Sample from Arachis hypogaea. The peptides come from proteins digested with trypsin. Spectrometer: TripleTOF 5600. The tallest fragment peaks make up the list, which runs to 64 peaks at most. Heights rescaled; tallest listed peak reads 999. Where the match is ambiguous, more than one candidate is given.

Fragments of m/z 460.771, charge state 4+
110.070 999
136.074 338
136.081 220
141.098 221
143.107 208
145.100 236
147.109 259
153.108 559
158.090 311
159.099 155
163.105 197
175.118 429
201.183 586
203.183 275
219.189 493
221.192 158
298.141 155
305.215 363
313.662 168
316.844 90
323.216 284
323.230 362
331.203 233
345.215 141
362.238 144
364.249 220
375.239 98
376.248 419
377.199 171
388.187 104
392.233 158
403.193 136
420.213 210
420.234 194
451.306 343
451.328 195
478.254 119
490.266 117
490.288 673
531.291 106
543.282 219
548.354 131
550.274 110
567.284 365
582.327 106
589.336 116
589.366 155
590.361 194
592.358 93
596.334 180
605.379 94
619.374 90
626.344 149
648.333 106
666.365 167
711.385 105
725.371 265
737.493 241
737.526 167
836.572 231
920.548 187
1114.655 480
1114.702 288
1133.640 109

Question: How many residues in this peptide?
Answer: It contains 10 residues.

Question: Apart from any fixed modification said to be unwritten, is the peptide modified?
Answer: Yes, the peptide bears an iTRAQ 8-plex tag on the N-terminus and an iTRAQ 8-plex tag on K1.

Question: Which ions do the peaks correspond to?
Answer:
m/z 175.118: y1+
m/z 377.199: y3+
m/z 490.288: y4+
m/z 737.526: b1+
m/z 836.572: b2+
m/z 1114.655: b4+
m/z 158.090: y1-NH3+
m/z 543.282: y9-H2O++
m/z 110.070: immonium H
m/z 136.074: immonium Y
m/z 305.215: intact tag

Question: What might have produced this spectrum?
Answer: (+304.21)-K(+304.21)VYDHVLAMR
Conf.: fairly confident, 95%

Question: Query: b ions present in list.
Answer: b1, b2 and b4.

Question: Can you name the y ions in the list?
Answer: y1, y3 and y4.

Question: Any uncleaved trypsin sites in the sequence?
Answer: 1 left uncut: after K1.